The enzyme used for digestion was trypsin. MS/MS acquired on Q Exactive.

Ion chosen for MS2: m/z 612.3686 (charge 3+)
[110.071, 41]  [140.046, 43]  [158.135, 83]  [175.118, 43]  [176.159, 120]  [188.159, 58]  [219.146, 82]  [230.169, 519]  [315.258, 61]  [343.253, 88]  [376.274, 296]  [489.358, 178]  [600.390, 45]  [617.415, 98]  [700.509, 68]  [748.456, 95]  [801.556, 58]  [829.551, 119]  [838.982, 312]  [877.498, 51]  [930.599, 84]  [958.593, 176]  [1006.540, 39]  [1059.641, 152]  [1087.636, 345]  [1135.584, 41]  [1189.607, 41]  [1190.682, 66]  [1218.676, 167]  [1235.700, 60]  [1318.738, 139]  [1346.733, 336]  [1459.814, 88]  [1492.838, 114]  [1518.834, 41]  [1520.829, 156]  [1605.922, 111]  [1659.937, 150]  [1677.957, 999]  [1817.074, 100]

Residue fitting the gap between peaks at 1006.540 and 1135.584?
Observed 129.044, residue mass 129.043, matched to glutamate (E).

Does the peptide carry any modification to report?
Yes. Modification entry: a TMT 6/10/11-plex tag on the N-terminus, a TMT 6/10/11-plex tag on K2 and a TMT 6/10/11-plex tag on K9.

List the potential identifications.
- (tmt)-IK(tmt)EEEMQIK(tmt) - confident

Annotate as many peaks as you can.
| m/z | ion |
|---|---|
| 230.169 | intact tag |
| 315.258 | a1 |
| 343.253 | b1 |
| 376.274 | y1 |
| 489.358 | y2 |
| 600.390 | y3-NH3 |
| 617.415 | y3 |
| 700.509 | b2 |
| 748.456 | y4 |
| 801.556 | a3 |
| 829.551 | b3 |
| 877.498 | y5 |
| 930.599 | a4 |
| 958.593 | b4 |
| 1006.540 | y6 |
| 1059.641 | a5 |
| 1087.636 | b5 |
| 1135.584 | y7 |
| 1190.682 | a6 |
| 1218.676 | b6 |
| 1318.738 | a7 |
| 1346.733 | b7 |
| 1459.814 | b8 |
| 1492.838 | y8 |

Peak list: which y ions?
y1, y2, y3, y4, y5, y6, y7 and y8.

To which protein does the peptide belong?
Band 7 domain-containing protein (NEMVEDRAFT_v1g160746, A7RMZ4), residues 251 to 259.

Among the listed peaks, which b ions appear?
b1, b2, b3, b4, b5, b6, b7 and b8.